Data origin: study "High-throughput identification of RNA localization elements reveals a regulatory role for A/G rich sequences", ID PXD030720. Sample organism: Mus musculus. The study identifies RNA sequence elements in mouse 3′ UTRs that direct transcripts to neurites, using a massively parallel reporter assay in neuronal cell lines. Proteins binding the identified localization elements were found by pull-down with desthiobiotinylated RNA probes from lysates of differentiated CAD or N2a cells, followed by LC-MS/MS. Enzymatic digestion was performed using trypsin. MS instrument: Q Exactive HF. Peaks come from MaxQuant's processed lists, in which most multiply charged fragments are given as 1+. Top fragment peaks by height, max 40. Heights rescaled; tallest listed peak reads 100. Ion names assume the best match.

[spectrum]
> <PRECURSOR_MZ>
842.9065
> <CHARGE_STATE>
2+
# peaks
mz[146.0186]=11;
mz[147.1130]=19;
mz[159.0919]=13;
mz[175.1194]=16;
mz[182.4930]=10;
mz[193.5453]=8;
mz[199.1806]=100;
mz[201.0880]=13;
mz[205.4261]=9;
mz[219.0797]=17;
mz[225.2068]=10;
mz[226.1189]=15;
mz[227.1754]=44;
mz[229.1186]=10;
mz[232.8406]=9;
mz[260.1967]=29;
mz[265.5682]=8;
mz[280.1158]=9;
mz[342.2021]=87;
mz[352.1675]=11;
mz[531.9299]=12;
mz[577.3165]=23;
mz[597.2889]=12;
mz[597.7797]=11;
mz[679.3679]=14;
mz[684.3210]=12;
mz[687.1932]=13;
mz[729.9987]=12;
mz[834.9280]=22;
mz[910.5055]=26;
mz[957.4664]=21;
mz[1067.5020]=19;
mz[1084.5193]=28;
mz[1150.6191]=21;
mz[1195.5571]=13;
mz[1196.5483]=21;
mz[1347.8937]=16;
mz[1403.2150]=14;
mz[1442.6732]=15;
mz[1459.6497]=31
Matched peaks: 147.1130 [y1 +K] | 260.1967 [y2 +L] | 577.3165 [y4 +MW] | 1084.5193 [y8] | 227.1754 [b2 +IL] | 342.2021 [b3 +D] | 597.7797 [y9-H2O²⁺] | 199.1806 [a2] | 229.1186 [int. LD] | 159.0919 [imm W]
ID: ILDMQQTYDMWLK
Confidence: 99%
Modifications: none | Elemental formula: C76H117N17O22S2 | Precursor mass error: -1.0 ppm | Intensity explained: 45% | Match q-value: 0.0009 | Protein match: Zinc finger CCCH type containing 7B (Zc3h7b, F8VPP8) | Protein positions: 796-808 | Order not shown by the fragments: M4-Q5, Q6-D9, M10-W11